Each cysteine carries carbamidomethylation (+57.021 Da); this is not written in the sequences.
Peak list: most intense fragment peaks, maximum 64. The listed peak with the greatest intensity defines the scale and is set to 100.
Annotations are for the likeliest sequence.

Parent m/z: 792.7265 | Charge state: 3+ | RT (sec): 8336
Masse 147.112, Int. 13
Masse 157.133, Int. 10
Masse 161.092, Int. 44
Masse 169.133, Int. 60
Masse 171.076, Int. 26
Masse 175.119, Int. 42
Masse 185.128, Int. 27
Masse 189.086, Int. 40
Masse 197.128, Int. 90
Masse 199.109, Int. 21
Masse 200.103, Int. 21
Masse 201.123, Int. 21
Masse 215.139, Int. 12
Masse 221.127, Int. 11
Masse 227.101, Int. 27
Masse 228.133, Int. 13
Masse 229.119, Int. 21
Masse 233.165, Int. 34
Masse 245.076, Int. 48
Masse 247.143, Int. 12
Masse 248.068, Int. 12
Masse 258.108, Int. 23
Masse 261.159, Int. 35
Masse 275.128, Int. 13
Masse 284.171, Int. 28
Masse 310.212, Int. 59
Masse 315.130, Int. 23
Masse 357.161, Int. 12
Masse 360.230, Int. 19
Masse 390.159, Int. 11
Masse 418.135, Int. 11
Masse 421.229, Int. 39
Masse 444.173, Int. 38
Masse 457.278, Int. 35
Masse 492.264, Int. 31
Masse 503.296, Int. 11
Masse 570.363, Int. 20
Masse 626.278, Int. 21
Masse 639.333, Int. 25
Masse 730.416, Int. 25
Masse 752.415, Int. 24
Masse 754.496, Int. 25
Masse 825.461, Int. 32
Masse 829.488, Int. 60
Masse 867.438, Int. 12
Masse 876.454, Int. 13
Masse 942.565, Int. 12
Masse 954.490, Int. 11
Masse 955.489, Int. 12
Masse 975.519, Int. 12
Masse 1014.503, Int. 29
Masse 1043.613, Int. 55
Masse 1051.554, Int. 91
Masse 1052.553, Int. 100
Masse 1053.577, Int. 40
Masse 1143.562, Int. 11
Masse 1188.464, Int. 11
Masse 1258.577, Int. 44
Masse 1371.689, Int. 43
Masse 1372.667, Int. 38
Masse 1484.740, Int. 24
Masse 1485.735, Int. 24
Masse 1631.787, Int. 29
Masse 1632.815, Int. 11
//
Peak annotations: 147.112 [y1+ +K], 284.171 [y2+ +H], 421.229 [y3+ +H], 492.264 [y4+ +A], 639.333 [y5+ +F], 752.415 [y6+ +L], 867.438 [y7+ +D], 1014.503 [y8+ +F], 1143.562 [y9+ +E], 1258.577 [y10+ +D], 1484.740 [y12+ +IL], 189.086 [b2+ +TS], 171.076 [b2-H2O+], 258.108 [b3-H2O+], 418.135 [b4-H2O+], 161.092 [a2+], 310.212 [int(PVI)], 457.278 [int(PVIF)], 570.363 [int(PVIFI)], 1485.735 [y12+ isotope]
Proposed peptides: {"TSSCPVIFILDEFDLFAHHK": 0.99}
PTMs: only the fixed ones; Formula: C110H162N26O31S; Theoretical neutral mass: 2375.1620 Da; Precursor error: -1.8 ppm; Matched intensity: 30%; Measured neutral mass: 2375.158 Da

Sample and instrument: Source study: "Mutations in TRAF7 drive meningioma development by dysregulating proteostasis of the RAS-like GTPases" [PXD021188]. Sampled organism(s): Homo sapiens. Conditions of this sample: material: primary meningeal cells; extract: tryptic digest, total proteome. Digest: trypsin. Measured on Q Exactive HF.